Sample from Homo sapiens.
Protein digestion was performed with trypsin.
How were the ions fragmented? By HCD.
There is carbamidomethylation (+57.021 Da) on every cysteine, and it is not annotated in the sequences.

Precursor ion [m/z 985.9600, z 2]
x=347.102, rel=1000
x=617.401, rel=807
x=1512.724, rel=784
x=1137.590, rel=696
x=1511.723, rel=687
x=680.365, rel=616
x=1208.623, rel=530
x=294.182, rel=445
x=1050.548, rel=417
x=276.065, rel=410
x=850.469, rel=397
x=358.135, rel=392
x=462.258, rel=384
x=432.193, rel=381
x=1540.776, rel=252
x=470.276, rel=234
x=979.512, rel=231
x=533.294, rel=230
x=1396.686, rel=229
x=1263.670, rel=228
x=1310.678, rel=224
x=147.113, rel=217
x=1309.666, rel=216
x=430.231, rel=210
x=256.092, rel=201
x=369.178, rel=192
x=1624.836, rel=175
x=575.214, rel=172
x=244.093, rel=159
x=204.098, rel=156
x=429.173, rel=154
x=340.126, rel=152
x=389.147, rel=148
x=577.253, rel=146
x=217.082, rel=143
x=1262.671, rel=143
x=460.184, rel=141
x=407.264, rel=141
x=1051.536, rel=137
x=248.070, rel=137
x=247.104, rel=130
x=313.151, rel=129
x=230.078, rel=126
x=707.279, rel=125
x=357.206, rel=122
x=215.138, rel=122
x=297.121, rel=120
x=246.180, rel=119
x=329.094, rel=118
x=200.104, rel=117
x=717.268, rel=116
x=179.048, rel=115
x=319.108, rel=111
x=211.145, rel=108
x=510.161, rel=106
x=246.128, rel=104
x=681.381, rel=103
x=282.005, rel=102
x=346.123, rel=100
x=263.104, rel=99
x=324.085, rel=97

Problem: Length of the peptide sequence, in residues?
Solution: Length: 19 residues.

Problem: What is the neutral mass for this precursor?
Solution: From (m/z − 1.00728) × 2 we get 1969.905 Da.

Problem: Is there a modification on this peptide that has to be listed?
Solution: Yes. Reportable: deamidation on N2.

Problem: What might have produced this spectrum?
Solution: AN(deam)CIDSTASAEAVFASEVK [0.99]

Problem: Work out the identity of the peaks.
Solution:
147.113 → y1
217.082 → int SE
246.180 → y2
248.070 → int N(deam)C-CO
276.065 → int N(deam)C
319.108 → a3
329.094 → b3-H2O
347.102 → b3
389.147 → int N(deam)CI
432.193 → a4
460.184 → b4
462.258 → y4
533.294 → y5
575.214 → b5
680.365 → y6
850.469 → y8
979.512 → y9
1050.548 → y10
1137.590 → y11
1208.623 → y12
1309.666 → y13
1310.678 → y13+i
1396.686 → y14
1511.723 → y15
1512.724 → y15+i
1624.836 → y16

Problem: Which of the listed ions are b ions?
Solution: b3, b4 and b5.

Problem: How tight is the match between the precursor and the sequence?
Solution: Referenced to the computed m/z of 985.9542, the error is +5.9 ppm.

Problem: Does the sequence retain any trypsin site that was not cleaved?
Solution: No, none.